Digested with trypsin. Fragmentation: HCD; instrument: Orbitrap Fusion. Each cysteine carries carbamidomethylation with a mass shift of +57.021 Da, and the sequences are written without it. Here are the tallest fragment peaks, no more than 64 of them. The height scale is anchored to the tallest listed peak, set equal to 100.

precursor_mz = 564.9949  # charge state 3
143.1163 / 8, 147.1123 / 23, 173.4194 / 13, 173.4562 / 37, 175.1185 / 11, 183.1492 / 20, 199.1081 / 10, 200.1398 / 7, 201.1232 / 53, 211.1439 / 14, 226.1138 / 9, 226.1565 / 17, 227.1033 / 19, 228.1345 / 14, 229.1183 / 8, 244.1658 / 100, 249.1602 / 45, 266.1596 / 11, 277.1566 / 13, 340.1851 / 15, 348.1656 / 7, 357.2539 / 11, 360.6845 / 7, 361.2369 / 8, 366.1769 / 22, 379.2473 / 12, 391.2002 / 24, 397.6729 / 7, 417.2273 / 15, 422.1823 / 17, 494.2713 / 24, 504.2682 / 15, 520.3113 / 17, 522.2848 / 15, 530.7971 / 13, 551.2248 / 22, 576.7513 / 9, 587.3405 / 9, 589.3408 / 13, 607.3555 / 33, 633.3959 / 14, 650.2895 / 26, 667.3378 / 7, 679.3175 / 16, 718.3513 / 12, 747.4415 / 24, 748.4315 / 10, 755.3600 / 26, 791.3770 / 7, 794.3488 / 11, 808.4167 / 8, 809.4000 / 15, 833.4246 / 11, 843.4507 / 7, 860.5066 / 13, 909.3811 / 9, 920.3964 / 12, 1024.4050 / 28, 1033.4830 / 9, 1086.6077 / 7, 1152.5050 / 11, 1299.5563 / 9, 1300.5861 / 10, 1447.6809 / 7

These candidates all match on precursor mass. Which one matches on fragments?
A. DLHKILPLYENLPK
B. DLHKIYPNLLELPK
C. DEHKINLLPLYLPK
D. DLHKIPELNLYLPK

The answer is D. b and y ions matched: 8 for A, 8 for B, 7 for C and 14 for D.

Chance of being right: 99%
Peak assignments:
244.1658: y2
201.1232: a2
607.3555: b5
747.4415: y6
494.2713: b4
391.2002: int NLY
147.1123: y1
366.1769: b3
226.1565: y2-H2O
520.3113: y4
522.2848: b9-NH3++
417.2273: b7++
340.1851: int IPE
633.3959: y5
589.3408: b5-H2O
530.7971: b9++
379.2473: int LHK
357.2539: y3
587.3405: b10++
229.1183: b2
1086.6077: y9
348.1656: b3-H2O